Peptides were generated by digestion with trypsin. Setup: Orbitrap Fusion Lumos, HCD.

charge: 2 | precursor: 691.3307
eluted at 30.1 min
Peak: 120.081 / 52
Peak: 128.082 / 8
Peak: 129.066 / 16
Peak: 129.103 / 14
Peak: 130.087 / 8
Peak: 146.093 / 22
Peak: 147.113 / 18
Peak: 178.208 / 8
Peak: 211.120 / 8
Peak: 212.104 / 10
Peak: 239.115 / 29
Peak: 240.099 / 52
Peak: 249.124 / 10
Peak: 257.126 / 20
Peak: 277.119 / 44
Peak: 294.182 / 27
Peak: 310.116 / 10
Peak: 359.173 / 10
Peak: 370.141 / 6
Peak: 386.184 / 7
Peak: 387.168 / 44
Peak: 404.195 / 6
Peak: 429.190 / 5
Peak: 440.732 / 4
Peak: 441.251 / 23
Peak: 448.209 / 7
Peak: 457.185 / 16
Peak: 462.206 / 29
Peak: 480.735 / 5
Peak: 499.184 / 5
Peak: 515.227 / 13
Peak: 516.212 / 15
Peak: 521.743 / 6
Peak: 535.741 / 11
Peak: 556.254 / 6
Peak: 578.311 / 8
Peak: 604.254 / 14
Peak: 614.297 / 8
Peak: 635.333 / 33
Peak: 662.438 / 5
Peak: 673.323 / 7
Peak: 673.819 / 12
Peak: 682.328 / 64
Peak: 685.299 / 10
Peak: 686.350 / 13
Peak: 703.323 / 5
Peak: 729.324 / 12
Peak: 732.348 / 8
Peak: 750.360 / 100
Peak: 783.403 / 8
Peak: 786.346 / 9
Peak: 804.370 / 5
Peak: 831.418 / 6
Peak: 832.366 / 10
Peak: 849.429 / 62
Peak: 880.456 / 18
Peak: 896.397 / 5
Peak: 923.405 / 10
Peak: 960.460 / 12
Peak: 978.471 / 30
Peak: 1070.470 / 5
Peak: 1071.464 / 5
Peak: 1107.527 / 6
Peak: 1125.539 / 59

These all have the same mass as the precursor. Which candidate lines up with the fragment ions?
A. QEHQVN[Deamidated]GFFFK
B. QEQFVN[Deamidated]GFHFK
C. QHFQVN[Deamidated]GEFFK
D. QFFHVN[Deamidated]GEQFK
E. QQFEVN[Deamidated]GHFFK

QQFEVN[Deamidated]GHFFK, candidate E. Matched b and y ion counts: 3 for A, 6 for B, 3 for C, 2 for D and 11 for E.

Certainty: 99%
Interpreted peaks: 120.081 Imm-F, 129.103 y(1)-H2O, 130.087 y(1)-NH3, 147.113 y(1), 239.115 b(2)-H2O, 240.099 b(2)-NH3, 249.124 internal FE-CO, 257.126 b(2), 277.119 internal FE, 294.182 y(2), 310.116 internal N[Deamidated]GH, 386.184 b(3)-H2O, 387.168 b(3)-NH3, 404.195 b(3), 441.251 y(3), 457.185 internal N[Deamidated]GHF, 462.206 b(8)-H2O(2+), 480.735 y(8)-H2O(2+), 515.227 b(4)-H2O, 516.212 b(4)-NH3, 535.741 b(9)-H2O(2+), 578.311 y(4), 614.297 b(5)-H2O, 635.333 y(5), 682.328 prec-H2O(2+), 729.324 b(6)-H2O, 750.360 y(6), 786.346 b(7)-H2O, 849.429 y(7), 923.405 b(8)-H2O, 960.460 y(8)-H2O, 978.471 y(8), 1070.470 b(9)-H2O, 1071.464 b(9)-NH3, 1107.527 y(9)-H2O, 1125.539 y(9)